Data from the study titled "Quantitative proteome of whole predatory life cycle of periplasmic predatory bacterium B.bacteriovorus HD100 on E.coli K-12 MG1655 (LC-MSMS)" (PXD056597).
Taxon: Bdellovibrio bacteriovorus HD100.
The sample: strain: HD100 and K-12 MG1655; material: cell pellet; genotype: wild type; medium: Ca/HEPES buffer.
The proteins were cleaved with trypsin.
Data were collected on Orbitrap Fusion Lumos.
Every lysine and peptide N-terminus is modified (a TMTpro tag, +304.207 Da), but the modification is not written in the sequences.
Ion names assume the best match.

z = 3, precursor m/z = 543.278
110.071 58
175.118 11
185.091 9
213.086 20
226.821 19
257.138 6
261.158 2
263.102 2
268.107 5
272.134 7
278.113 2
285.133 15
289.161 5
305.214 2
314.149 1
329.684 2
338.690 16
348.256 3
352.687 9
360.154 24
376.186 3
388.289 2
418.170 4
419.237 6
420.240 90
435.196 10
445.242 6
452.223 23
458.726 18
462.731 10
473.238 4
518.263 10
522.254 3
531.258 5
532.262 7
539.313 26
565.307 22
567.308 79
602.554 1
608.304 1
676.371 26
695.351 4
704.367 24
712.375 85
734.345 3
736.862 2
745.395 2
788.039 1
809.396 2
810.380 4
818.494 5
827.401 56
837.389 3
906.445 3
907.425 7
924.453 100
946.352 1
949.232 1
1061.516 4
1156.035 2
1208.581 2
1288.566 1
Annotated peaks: 924.453 is y7+ | 420.240 is b1+ | 712.375 is y5+ | 567.308 is b2+ | 110.071 is imm. H | 827.401 is y6+ | 676.371 is a3+ | 539.313 is a2+ | 360.154 is PDF internal | 704.367 is b3+ | 452.223 is y3+ | 565.307 is y4+ | 213.086 is PD internal | 458.726 is b5++ | 285.133 is FH internal | 175.118 is y1+ | 462.731 is y7++ | 435.196 is y3-NH3+ | 185.091 is PD-CO internal | 352.687 is b3++ | 532.262 is b6++ | 272.134 is y2-NH3+ | 907.425 is y7-NH3+ | 257.138 is FH-CO internal | 289.161 is y2+ | 531.258 is y8++ | 695.351 is y5-NH3+ | 810.380 is y6-NH3+ | 473.238 is PDFI internal | 1061.516 is y8+ | 376.186 is DFI internal | 522.254 is y8-H2O++ | 906.445 is y7-H2O+ | 278.113 is YN internal | 809.396 is y6-H2O+ | 261.158 is FI internal | 305.214 is cleaved tag | 263.102 is DF internal | 1208.581 is y9+
Candidate sequences:
1) DFHPDFIYNR	0.99
Modifications: only the fixed ones
Elemental formula: C70[13C]7H107N17[15N]2O20
Intensity explained: 89%
Bond coverage: 9 of 9
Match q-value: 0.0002
Protein match: Glutathionylspermidine synthase pre-ATP-grasp-like domain-containing protein (Bd3526, Q6MHL5)
Protein positions: 196-205
Precursor neutral mass: 1626.812 Da